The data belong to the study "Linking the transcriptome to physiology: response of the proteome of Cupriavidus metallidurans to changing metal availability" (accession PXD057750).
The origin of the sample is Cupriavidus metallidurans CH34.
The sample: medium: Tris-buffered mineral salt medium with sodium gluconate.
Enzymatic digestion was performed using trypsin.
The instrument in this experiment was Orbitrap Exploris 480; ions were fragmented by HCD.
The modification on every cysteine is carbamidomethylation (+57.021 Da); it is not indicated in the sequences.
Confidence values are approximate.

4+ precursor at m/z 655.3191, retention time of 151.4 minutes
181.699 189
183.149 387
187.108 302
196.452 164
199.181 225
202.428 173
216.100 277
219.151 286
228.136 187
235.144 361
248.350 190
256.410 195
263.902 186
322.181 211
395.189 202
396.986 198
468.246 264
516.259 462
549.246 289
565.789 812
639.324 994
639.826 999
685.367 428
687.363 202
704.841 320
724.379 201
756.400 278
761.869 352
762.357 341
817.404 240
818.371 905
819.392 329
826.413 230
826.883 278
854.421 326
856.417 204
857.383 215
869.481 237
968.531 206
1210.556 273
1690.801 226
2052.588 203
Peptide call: SPAPIEQMLENMFVGRPPGNYDR (confidence 0.90)
PTMs: none | Elemental formula: C114H176N32O35S2 | Theoretical neutral mass: 2617.2417 Da | Intensity explained: 47% | Cleavages seen: 7 of 22 | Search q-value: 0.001 | Taxon: Cupriavidus metallidurans | Observed mass: 2617.247 Da
Ions assigned: 818.371 [y7] | 516.259 [y9 2+] | 565.789 [y10 2+] | 639.324 [y11 2+] | 704.841 [y12 2+] | 761.869 [y13 2+] | 854.421 [b8] | 1210.556 [b11] | 549.246 [y4-H2O] | 228.136 [a3] | 826.413 [a8] | 468.246 [int. PIEQ] | 639.826 [y11 2+ isotope]